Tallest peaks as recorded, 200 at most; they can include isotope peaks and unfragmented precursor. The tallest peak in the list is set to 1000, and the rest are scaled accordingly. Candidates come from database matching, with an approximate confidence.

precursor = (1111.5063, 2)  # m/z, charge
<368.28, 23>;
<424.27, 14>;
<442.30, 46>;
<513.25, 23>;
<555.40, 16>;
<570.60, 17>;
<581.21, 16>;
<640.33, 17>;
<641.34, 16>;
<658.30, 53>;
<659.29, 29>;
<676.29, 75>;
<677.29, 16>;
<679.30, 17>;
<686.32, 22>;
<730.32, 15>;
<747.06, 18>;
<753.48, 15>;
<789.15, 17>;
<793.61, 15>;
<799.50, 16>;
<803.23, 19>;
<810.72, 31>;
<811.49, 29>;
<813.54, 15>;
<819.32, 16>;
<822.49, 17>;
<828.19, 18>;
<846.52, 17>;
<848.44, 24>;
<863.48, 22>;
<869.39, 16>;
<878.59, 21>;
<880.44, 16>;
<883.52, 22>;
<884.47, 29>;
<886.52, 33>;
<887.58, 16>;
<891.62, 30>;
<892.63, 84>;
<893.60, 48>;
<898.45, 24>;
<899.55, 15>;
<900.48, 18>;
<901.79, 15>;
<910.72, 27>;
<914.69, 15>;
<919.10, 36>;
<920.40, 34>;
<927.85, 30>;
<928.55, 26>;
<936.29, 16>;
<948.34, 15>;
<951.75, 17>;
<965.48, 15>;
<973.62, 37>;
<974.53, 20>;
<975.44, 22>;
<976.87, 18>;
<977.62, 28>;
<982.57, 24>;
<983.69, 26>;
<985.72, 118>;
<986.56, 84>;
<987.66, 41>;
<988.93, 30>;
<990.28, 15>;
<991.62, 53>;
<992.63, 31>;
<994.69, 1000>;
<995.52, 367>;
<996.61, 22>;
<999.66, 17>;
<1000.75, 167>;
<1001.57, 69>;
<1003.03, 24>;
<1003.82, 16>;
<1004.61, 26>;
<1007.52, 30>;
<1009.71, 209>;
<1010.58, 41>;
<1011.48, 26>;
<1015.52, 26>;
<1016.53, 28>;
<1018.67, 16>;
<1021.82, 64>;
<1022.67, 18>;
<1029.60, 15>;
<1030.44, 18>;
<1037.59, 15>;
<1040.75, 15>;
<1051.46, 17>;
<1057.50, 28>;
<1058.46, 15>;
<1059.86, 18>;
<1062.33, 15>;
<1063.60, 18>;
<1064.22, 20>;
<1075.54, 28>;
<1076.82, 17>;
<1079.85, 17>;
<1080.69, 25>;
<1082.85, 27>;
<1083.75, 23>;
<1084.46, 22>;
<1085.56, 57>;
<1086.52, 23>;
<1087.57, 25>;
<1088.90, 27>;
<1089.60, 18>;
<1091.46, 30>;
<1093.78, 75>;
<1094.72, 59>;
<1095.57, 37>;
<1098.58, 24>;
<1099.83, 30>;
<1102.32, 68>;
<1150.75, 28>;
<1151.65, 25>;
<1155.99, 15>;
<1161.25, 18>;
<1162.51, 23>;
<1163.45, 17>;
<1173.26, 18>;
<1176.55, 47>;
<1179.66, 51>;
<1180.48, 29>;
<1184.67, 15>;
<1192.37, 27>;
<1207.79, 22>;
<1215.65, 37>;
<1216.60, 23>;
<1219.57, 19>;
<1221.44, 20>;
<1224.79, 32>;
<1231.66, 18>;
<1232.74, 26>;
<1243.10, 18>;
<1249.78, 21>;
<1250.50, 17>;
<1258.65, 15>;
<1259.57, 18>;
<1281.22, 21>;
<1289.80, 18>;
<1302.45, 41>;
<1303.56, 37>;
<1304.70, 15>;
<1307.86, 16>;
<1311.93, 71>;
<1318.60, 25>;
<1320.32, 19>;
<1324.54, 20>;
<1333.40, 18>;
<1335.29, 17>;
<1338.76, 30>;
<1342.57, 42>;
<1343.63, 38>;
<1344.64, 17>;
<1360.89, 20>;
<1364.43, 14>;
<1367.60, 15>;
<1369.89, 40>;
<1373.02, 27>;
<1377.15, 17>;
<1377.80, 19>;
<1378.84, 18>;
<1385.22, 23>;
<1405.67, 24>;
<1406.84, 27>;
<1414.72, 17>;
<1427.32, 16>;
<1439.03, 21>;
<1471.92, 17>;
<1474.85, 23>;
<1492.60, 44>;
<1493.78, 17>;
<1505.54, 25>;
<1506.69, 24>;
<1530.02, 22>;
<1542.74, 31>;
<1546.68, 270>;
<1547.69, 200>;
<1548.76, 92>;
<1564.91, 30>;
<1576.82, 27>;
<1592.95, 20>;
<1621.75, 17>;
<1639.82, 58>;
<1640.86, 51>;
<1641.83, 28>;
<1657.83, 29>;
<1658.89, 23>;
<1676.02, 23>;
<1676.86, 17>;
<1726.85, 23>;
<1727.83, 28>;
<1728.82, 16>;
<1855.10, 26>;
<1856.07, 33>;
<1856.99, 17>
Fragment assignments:
368.28: y2 +YW
973.62: y7
1215.65: y9 +IE
1546.68: y12 +PFS
994.69: y16 2+
676.29: b6
920.40: b8 +PF
1007.52: b9 +S
1492.60: b13
1639.82: b14 +F
1726.85: b15 +S
1009.71: b17 2+ +QY
1084.46: y8-H2O
1657.83: y13-H2O
985.72: y16-H2O 2+
658.30: b6-H2O
892.63: a8
1000.75: b17-H2O 2+ or b17-NH3 2+
677.29: b6 iso1
974.53: y7 iso1
1216.60: y9 iso1
1493.78: b13 iso1
1547.69: y12 iso1
1640.86: b14 iso1
1658.89: y13-H2O iso1
1727.83: b15 iso1
Peptide candidates:
#1 YAPNTEPFSIEKDFSQYW | 99%
Mods: none
Calculated monoisotopic mass: 2221.0004 Da
Mass error: -1.1 ppm
Intensity explained: 36%
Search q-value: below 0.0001
Neutral mass: 2220.998 Da
Order not fixed by the main ion series: Y1-A2, P3-E6, P7-F8, I10-E11, K12-D13

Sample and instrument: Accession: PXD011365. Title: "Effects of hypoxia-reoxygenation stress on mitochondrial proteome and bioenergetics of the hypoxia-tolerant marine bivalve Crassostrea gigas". The sample analysed here came from Magallana gigas. Conditions of this sample: material: gill mitochondria; extract: phosphoprotein-enriched mitochondrial proteins. Cleavage enzyme: trypsin. Fragments were measured at unit resolution, so match them within 0.5 m/z.